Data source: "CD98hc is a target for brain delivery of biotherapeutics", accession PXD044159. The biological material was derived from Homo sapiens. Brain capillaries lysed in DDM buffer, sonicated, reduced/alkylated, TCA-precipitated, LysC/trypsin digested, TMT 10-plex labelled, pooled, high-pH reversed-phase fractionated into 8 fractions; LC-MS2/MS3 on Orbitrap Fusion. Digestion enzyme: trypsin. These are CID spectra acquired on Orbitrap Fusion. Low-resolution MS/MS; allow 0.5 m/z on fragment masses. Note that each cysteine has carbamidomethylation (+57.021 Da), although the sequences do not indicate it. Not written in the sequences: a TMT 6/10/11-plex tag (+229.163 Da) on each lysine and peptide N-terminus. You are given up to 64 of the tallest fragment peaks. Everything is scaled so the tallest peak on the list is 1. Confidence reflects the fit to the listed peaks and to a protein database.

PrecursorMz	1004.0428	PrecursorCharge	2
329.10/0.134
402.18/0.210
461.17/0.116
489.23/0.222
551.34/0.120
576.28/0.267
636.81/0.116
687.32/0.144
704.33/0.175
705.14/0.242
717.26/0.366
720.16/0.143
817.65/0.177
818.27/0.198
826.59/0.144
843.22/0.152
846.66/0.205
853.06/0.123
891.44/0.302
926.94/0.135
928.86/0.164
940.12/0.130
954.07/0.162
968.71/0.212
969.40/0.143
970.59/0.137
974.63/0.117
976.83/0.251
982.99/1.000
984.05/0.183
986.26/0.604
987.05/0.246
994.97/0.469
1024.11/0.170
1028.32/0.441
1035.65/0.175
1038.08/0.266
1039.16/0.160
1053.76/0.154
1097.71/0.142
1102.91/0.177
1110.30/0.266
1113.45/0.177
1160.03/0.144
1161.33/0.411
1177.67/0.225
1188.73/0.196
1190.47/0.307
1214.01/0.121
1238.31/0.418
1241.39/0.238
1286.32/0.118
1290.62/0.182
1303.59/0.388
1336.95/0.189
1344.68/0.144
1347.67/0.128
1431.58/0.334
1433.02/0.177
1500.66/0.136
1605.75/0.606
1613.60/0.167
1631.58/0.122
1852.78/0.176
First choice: GDSIDQ[+0.9840]CALIQSIK
Probability: 0.99
Modifications: deamidation on Q6; Calculated mass: 2006.0760 Da; Bond coverage: 6 of 13; Measured neutral mass: 2006.071 Da
Fragment matches:
402.18: b2
461.17: a3
489.23: y2 or b3
576.28: y3
636.81: y9-H2O^2
687.32: y4-NH3
704.33: y4
717.26: b5
818.27: a6
994.97: precursor-H2O^2
1190.47: b9
1290.62: y9
1303.59: b10
1431.58: b11
1500.66: b12-H2O
1605.75: y12
1631.58: b13